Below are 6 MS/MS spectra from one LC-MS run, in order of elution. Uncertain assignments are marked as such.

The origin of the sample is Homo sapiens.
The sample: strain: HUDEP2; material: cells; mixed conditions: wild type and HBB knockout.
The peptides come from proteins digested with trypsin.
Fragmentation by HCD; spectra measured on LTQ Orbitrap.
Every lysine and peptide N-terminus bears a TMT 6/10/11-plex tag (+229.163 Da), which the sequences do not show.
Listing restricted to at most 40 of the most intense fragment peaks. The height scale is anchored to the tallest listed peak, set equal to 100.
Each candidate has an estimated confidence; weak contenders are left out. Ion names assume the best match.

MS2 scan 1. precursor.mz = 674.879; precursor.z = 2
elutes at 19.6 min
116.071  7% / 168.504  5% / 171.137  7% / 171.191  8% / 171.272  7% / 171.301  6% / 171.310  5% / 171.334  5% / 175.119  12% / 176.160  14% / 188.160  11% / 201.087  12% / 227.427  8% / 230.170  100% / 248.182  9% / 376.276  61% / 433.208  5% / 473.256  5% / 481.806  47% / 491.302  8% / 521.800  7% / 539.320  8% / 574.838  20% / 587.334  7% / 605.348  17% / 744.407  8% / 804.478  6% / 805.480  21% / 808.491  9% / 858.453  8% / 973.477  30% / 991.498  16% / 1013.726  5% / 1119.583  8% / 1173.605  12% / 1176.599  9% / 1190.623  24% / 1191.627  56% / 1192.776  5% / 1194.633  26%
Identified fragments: -
Leading candidate: no confident match

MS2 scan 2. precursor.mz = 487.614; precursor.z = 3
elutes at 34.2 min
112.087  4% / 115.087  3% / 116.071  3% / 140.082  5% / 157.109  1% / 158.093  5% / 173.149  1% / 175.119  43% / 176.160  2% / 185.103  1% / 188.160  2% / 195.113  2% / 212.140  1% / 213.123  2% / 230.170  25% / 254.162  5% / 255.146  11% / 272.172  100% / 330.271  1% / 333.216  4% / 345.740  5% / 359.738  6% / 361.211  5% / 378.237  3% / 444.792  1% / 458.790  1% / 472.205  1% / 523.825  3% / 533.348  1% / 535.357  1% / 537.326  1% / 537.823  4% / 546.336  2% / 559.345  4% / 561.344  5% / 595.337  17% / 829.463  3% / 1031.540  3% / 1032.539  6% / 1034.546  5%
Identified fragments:
175.119 y1 +R
272.172 y2 +P
361.211 b1 +M
359.738 b2++ +K
458.790 b4++ +PT
537.823 b6++ +GT
595.337 b7++ +D
157.109 y1-H2O
158.093 y1-NH3
254.162 y2-H2O
255.146 y2-NH3
333.216 a1
472.205 PTGTD internal
112.087 imm(R-NH3)
230.170 whole tag
Leading candidate: MKPTGTDPR (moderate, 80%); else something unlisted (very low, 20%)

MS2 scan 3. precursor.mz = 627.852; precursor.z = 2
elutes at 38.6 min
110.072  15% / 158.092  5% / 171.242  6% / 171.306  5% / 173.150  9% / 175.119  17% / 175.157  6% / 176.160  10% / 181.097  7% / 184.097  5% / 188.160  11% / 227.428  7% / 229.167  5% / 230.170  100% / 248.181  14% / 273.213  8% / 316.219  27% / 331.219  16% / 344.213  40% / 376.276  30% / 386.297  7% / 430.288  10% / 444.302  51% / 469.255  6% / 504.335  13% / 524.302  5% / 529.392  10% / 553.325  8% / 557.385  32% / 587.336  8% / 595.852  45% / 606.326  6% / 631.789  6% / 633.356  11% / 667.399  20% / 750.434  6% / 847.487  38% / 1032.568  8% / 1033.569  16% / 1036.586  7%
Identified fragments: -
Leading candidate: no reliable match

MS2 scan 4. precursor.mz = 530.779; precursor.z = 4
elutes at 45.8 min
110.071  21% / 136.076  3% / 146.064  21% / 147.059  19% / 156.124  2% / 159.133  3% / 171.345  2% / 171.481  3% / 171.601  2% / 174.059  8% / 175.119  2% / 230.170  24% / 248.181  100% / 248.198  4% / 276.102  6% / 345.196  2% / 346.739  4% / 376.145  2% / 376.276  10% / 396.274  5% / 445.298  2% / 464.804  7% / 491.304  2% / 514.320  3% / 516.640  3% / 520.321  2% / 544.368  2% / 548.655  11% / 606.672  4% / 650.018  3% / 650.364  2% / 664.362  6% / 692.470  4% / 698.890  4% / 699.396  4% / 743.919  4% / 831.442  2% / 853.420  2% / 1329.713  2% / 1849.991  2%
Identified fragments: -
Leading candidate: none found

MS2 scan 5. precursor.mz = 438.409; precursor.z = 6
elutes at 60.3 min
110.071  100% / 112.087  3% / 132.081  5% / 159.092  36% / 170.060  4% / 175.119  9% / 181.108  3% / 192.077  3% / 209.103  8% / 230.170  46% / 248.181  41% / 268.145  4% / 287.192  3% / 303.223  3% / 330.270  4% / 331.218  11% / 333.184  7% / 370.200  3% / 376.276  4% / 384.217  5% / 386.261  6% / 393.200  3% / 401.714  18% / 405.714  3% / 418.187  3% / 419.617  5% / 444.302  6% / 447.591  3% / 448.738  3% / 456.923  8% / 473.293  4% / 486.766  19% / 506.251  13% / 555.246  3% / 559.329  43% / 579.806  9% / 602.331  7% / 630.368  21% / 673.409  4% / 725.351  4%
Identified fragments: -
Leading candidate: unidentified

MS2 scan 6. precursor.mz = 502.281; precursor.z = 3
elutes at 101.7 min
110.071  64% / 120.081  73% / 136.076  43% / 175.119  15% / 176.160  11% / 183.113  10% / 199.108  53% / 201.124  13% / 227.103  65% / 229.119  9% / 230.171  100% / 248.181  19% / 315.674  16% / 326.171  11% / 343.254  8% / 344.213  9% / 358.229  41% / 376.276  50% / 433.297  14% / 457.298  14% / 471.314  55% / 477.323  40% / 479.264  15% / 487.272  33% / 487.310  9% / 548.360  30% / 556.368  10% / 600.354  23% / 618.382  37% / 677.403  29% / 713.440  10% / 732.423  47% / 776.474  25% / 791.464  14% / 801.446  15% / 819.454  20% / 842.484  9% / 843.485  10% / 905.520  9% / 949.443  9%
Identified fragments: -
Leading candidate: no confident match